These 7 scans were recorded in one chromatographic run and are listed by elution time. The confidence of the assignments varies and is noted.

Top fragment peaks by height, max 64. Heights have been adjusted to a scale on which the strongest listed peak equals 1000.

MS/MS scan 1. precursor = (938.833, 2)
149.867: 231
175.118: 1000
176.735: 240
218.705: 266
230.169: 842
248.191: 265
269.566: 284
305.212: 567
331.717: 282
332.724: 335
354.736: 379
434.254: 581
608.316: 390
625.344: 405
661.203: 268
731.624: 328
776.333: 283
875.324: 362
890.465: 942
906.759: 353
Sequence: unknown

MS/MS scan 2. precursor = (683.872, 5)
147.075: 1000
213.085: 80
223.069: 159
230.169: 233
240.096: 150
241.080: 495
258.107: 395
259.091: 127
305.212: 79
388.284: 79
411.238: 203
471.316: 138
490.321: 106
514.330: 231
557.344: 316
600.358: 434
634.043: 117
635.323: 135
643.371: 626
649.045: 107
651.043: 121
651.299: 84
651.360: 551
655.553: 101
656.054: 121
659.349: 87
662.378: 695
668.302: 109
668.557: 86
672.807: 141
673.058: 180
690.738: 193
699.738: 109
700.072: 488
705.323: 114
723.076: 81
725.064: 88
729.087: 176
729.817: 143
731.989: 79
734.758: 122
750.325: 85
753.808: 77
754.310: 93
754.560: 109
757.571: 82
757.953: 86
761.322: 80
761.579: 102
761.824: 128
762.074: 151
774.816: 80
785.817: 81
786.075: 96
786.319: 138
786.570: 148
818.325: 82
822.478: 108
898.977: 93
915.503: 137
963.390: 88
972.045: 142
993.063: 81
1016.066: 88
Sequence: not identified

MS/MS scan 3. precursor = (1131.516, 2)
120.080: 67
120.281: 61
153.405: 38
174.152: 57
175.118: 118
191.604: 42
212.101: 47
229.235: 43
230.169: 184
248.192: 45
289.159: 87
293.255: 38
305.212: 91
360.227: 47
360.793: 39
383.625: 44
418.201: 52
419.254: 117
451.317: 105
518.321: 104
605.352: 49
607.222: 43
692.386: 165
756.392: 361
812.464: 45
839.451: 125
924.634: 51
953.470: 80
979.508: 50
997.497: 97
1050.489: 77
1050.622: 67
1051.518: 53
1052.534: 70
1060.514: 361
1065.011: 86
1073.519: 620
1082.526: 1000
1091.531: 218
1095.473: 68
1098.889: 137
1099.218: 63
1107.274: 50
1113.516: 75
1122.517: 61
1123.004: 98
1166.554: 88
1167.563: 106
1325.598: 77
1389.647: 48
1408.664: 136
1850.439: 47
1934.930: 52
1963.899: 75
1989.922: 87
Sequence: unidentified

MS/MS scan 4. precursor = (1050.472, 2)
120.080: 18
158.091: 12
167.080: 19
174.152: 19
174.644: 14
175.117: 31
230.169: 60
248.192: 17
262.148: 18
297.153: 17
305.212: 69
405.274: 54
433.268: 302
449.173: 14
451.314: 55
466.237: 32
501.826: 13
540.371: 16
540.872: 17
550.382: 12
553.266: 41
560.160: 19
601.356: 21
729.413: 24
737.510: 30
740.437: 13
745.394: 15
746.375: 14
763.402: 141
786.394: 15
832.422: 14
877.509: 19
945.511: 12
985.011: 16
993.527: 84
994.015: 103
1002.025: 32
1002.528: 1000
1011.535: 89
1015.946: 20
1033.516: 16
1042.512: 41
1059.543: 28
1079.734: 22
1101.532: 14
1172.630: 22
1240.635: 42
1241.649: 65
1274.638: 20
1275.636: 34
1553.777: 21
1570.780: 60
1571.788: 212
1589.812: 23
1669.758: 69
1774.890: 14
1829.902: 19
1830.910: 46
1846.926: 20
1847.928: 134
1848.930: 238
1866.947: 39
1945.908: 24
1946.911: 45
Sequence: no reliable match

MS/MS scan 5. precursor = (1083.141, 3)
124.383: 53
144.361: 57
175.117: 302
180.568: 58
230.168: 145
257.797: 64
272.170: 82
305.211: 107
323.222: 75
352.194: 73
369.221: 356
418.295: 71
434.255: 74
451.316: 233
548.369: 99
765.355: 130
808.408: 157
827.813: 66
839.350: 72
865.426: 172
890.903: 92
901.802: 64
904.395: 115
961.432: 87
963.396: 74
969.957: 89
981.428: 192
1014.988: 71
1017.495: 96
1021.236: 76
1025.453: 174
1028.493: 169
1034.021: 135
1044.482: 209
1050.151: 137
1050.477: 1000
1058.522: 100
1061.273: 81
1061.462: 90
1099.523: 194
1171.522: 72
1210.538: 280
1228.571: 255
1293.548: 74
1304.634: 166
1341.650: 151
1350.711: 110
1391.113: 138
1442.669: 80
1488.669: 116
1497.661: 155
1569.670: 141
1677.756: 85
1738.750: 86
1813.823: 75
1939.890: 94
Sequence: [TMTpro]-ESEDSETQPFDTHLEAYGPC[Carbamidomethyl]LS[Phospho]PPR as its M+1 isotope [90%]
Backbone bonds with an ion: 11 of 24
Identified fragments:
124.383: 53 "?"
144.361: 57 "?"
175.117: 302 "y1"
180.568: 58 "?"
230.168: 145 "?"
257.797: 64 "?"
272.170: 82 "y2"
305.211: 107 "whole tag"
323.222: 75 "?"
352.194: 73 "y3-17"
369.221: 356 "y3"
418.295: 71 "?"
434.255: 74 "b1"
451.316: 233 "?"
548.369: 99 "?"
765.355: 130 "b4"
808.408: 157 "y7-98"
827.813: 66 "?"
839.350: 72 "?"
865.426: 172 "y8-98"
890.903: 92 "?"
901.802: 64 "?"
904.395: 115 "b13^2"
961.432: 87 "y16-18^2"
963.396: 74 "y8"
969.957: 89 "y17-98^2"
981.428: 192 "b6"
1014.988: 71 "?"
1017.495: 96 "?"
1021.236: 76 "?"
1025.453: 174 "b15^2"
1028.493: 169 "y9-98"
1034.021: 135 "?"
1044.482: 209 "?"
1050.151: 137 "parent-98^3"
1050.477: 1000 "parent-98^3 iso1"
1058.522: 100 "?"
1061.273: 81 "?"
1061.462: 90 "?"
1099.523: 194 "y10-98"
1171.522: 72 "?"
1210.538: 280 "b8"
1228.571: 255 "y11-98"
1293.548: 74 "?"
1304.634: 166 "?"
1341.650: 151 "y12-98"
1350.711: 110 "?"
1391.113: 138 "?"
1442.669: 80 "?"
1488.669: 116 "?"
1497.661: 155 "?"
1569.670: 141 "b11"
1677.756: 85 "y14"
1738.750: 86 "?"
1813.823: 75 "?"
1939.890: 94 "?"

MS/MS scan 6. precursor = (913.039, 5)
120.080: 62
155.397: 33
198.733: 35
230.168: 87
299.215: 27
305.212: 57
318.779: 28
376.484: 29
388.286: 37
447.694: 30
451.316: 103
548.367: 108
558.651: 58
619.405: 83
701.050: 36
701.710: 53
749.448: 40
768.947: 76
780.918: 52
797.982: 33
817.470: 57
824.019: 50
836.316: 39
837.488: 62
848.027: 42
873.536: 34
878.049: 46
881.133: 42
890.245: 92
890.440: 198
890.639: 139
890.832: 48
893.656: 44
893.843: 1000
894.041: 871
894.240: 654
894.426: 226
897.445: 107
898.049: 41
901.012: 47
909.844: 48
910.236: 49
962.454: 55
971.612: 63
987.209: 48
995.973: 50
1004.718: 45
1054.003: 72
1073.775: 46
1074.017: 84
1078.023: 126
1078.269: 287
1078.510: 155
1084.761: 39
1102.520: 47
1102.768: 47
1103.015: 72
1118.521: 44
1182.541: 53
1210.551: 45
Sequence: [TMTpro]-GNILDMVLREDGEDENEEGTAS[Phospho]EHGGQNK[TMTpro]EPAK[TMTpro] [60%]; [TMTpro]-GNILDMVLREDGEDENEEGT[Phospho]ASEHGGQNK[TMTpro]EPAK[TMTpro] [20%]; anything else [20%]
Identified fragments for the first candidate:
120.080: 62 "?"
155.397: 33 "?"
198.733: 35 "?"
230.168: 87 "?"
299.215: 27 "?"
305.212: 57 "whole tag"
318.779: 28 "?"
376.484: 29 "?"
388.286: 37 "?"
447.694: 30 "?"
451.316: 103 "y1"
548.367: 108 "?"
558.651: 58 "y10^3"
619.405: 83 "y3"
701.050: 36 "?"
701.710: 53 "?"
749.448: 40 "?"
768.947: 76 "y9^2"
780.918: 52 "b11^2"
797.982: 33 "?"
817.470: 57 "b5"
824.019: 50 "?"
836.316: 39 "?"
837.488: 62 "y10^2"
848.027: 42 "?"
873.536: 34 "?"
878.049: 46 "?"
881.133: 42 "?"
890.245: 92 "?"
890.440: 198 "?"
890.639: 139 "?"
890.832: 48 "?"
893.656: 44 "?"
893.843: 1000 "?"
894.041: 871 "?"
894.240: 654 "?"
894.426: 226 "?"
897.445: 107 "?"
898.049: 41 "?"
901.012: 47 "?"
909.844: 48 "?"
910.236: 49 "?"
962.454: 55 "?"
971.612: 63 "?"
987.209: 48 "?"
995.973: 50 "b15^2"
1004.718: 45 "?"
1054.003: 72 "?"
1073.775: 46 "?"
1074.017: 84 "?"
1078.023: 126 "?"
1078.269: 287 "?"
1078.510: 155 "?"
1084.761: 39 "?"
1102.520: 47 "?"
1102.768: 47 "?"
1103.015: 72 "?"
1118.521: 44 "?"
1182.541: 53 "?"
1210.551: 45 "b19^2"

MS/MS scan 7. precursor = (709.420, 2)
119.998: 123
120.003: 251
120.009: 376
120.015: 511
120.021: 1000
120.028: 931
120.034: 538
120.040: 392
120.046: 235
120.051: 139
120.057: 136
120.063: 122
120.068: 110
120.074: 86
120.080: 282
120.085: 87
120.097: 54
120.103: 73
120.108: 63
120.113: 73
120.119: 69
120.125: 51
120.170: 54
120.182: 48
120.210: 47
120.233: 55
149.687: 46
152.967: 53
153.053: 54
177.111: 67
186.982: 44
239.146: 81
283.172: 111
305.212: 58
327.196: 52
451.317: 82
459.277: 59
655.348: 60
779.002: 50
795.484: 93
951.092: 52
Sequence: unidentified

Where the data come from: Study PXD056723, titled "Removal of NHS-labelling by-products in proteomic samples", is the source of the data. The study covers Homo sapiens and Bos taurus. Sample details: strain: Expi293; material: cell line tryptic peptides; treatment: pooled quench conditions; extract: phosphopeptide enriched (Zr IMAC); pooled channels: Tris, hydroxylamine, methylamine quench. Protease used: trypsin. Run on Orbitrap Ascend, fragmented with HCD.